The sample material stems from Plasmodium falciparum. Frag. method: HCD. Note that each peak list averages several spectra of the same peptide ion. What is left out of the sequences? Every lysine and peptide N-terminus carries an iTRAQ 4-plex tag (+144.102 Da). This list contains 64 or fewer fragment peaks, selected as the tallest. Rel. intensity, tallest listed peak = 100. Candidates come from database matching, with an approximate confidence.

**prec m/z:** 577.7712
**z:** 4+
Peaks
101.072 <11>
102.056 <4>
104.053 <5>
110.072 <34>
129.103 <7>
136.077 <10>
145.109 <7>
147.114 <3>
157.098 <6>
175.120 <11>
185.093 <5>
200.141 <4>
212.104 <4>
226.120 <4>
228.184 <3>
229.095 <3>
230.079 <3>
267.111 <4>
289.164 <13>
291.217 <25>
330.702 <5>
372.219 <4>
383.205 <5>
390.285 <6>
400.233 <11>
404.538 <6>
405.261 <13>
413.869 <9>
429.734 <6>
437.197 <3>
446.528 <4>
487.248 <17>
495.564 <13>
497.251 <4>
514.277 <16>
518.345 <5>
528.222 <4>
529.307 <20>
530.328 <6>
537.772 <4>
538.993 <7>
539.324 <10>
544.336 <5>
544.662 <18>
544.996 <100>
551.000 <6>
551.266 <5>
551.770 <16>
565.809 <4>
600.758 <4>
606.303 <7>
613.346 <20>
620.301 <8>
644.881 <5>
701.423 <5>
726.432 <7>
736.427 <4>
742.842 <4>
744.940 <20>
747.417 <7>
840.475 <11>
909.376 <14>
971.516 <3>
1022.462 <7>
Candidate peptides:
* KNET[Phospho]DDEHMNIVNPQR: secure, 99%
Modified residues: phosphorylation on T4
Elemental formula: C86[13C]6H151N28[15N]2O35PS
Calculated monoisotopic mass: 2307.0558 Da
Order taken from the database: K1-E3, T4-E7, P14-Q15
Fragment ions: immonium Q 101.072; immonium E 102.056; immonium M 104.053; immonium H 110.072; intact tag 145.109; y(1)+ 175.120; b(3)++ 330.702; b(4)-H3PO4++ 372.219; y(3)-NH3+ 383.205; y(3)+ 400.233; b(5)-H3PO4++ 429.734; b(8)+++ 446.528; b(6)-H3PO4++ 487.248; y(4)-NH3+ 497.251; y(4)+ 514.277; b(10)+++ 528.222; b(7)-H3PO4++ 551.770; b(7)++ 600.758; y(5)+ 613.346; b(8)-H3PO4++ 620.301; y(6)+ 726.432; b(10)-H3PO4++ 742.842; y(7)+ 840.475; y(8)+ 971.516